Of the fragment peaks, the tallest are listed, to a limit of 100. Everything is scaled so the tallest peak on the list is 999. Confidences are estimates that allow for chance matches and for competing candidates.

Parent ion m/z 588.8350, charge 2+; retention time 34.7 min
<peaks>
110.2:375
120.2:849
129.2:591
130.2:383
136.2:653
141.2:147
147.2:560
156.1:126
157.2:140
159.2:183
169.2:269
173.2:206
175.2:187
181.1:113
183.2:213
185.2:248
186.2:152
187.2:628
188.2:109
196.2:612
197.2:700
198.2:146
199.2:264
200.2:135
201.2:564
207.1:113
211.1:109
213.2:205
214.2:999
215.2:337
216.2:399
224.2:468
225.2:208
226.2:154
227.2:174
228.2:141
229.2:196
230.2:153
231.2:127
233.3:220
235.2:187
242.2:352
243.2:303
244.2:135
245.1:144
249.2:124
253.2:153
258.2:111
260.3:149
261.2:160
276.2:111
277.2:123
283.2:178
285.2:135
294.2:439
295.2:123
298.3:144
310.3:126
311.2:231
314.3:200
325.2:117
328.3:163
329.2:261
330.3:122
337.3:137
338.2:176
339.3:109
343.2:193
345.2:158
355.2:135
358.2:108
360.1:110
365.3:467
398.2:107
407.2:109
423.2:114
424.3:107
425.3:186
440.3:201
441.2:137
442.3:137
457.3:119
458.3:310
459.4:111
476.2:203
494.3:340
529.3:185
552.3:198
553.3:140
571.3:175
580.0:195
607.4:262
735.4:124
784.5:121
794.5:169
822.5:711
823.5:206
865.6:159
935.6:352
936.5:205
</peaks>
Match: QLISQIEAFK
Probability: 99%
Mods: none; Calculated monoisotopic mass: 1175.6550 Da; Matched intensity: 35%; Backbone bonds with an ion: 8 of 9
Identified fragments:
147.2  y1
294.2  y2
365.3  y3
494.3  y4
607.4  y5
735.4  y6
822.5  y7
935.6  y8
242.2  b2
355.2  b3
442.3  b4
129.2  y1-18
276.2  y2-18
277.2  y2-17
224.2  b2-18
337.3  b3-18
338.2  b3-17
425.3  b4-17
794.5  b7-18
865.6  b8-18
214.2  a2
580.0  parent-18^2+
120.2  immonium F
823.5  y7 13C
936.5  y8 13C

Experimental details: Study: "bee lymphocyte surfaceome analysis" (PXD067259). The sample comes from Apis mellifera. Sample conditions: material: hemocytes; extract: cell-surface tryptic shaving peptides. The digest was prepared with trypsin. Acquisition: HCD on Orbitrap Exploris 240. The fragment scans are low resolution (about ±0.5 m/z).